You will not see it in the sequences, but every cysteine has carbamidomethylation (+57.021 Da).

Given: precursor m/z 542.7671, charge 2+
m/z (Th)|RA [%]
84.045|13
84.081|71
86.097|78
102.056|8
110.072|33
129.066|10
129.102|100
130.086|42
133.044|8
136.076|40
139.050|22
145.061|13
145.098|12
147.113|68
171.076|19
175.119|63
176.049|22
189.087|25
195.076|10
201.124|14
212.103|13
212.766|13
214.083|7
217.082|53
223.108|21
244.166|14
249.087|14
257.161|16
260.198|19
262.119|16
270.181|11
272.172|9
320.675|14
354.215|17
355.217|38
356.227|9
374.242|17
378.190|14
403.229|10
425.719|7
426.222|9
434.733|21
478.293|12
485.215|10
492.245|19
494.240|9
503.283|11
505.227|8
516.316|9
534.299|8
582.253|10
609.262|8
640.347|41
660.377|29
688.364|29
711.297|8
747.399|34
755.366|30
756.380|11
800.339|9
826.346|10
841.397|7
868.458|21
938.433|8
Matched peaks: [(84.045, "imm(E-H2O)"), (84.081, "imm(K-NH3)"), (86.097, "imm(L/I)"), (102.056, "imm(E)"), (110.072, "imm(H)"), (129.102, "y1-H2O+"), (130.086, "y1-NH3+"), (147.113, "y1+"), (189.087, "a2+"), (217.082, "b2+"), (260.198, "y2+"), (320.675, "y5++"), (356.227, "y3-H2O+"), (374.242, "y3+"), (378.190, "y6++"), (425.719, "y7-H2O++"), (426.222, "y7-NH3++"), (434.733, "y7++"), (492.245, "y8++"), (494.240, "internal HENL"), (503.283, "y4+"), (582.253, "b5+"), (640.347, "y5+"), (711.297, "b6+"), (755.366, "y6+"), (868.458, "y7+"), (938.433, "b8+")]
Leading candidate: TDLN(+0.98)HENLK
Reliability: firm
PTMs: deamidation on N4
Elemental formula: C45H73N13O18
Monoisotopic mass: 1083.5197 Da
Error: -0.0 ppm
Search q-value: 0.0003
Protein: Creatine kinase M-type (Ckm, P07310)
Species: Mus musculus
Residues the ladder does not order: none

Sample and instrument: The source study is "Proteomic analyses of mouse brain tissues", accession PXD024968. Sample source (organism): Mus musculus. Peptides were produced with trypsin as the protease. The instrument in this experiment was Q Exactive HF; ions were fragmented by HCD.